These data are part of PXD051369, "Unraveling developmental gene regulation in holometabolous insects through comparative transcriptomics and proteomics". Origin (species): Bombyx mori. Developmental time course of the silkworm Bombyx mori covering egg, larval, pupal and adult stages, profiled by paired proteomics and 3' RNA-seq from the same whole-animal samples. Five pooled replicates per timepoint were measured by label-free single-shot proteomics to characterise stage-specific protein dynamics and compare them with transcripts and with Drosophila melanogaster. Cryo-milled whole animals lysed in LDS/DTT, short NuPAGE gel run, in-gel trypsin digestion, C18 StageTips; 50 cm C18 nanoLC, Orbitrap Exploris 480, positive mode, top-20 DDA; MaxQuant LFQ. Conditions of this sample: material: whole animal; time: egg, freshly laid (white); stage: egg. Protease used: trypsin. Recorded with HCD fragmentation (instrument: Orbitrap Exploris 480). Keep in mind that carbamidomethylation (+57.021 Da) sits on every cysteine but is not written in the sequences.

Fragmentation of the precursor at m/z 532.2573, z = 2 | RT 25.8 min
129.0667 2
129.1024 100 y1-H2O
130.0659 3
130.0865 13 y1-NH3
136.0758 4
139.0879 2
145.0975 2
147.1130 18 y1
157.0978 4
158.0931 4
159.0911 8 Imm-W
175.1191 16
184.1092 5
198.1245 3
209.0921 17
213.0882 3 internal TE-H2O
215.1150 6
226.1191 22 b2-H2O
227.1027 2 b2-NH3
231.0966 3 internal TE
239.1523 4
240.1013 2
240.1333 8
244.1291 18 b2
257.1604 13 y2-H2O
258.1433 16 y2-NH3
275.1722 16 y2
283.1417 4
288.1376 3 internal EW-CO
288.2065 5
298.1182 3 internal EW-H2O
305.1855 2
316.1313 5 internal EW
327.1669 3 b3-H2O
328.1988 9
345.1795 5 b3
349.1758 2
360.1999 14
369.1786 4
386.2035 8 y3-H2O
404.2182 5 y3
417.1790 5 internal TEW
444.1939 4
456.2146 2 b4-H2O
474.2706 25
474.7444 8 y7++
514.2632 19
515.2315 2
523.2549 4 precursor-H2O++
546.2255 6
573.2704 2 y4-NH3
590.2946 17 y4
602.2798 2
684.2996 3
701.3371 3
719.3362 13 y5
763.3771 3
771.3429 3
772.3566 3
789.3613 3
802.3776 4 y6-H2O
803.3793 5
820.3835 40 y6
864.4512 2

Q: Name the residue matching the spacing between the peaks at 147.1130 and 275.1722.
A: The gap equals 128.0592 and corresponds to glutamine (Q), which has a residue mass of 128.0586.

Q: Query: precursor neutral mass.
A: 1062.500 Da [(m/z − 1.00728) × 2].

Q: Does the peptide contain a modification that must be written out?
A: No, nothing to report.

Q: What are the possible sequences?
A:
- DKTEWEQK (prob. 99%)

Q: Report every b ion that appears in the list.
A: b2 and b3.

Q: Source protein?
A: Mobility group protein 1B (100101161, Q1HQ86), residues 48 to 55.

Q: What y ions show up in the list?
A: y1, y2, y3, y4, y5, y6 and y7.